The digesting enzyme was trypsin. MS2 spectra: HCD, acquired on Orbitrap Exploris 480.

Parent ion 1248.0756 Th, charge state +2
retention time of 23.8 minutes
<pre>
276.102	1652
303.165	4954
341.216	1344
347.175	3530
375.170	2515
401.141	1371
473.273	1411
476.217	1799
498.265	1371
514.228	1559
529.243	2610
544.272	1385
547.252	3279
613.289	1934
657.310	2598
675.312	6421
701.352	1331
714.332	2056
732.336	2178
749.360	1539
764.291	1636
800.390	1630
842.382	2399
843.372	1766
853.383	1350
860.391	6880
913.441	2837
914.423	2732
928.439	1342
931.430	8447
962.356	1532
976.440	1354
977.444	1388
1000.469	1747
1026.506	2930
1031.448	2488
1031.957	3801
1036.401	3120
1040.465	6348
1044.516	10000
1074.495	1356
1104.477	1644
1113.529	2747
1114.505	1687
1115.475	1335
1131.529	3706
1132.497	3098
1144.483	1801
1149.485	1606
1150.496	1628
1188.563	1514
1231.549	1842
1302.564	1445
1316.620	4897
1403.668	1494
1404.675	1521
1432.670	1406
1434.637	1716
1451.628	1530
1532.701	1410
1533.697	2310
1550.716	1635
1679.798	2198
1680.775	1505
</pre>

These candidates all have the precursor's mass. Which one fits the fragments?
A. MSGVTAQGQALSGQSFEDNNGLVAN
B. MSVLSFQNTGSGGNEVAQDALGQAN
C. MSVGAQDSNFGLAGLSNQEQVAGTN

Option A: MSGVTAQGQALSGQSFEDNNGLVAN. Matching the b and y ions to the spectrum gives 19 for A, 1 for B and 1 for C.

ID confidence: near certain, 98%
Assignments:
276.102  b3
303.165  y3
341.216  internal GLVA
347.175  a4
375.170  b4
401.141  internal DNNG
473.273  y5
476.217  b5
529.243  b6-H2O
547.252  b6
657.310  b7-H2O
675.312  b7
701.352  y7
714.332  b8-H2O
732.336  b8
842.382  b9-H2O
843.372  b9-NH3
860.391  b9
931.430  b10
1026.506  b11-H2O
1044.516  b11
1074.495  y10-H2O
1113.529  b12-H2O
1114.505  b12-NH3
1131.529  b12
1188.563  b13
1316.620  b14
1403.668  b15
1404.675  b15 M+1
1434.637  y14-NH3
1451.628  y14
1532.701  b16-H2O
1533.697  b16-NH3
1550.716  b16
1679.798  b17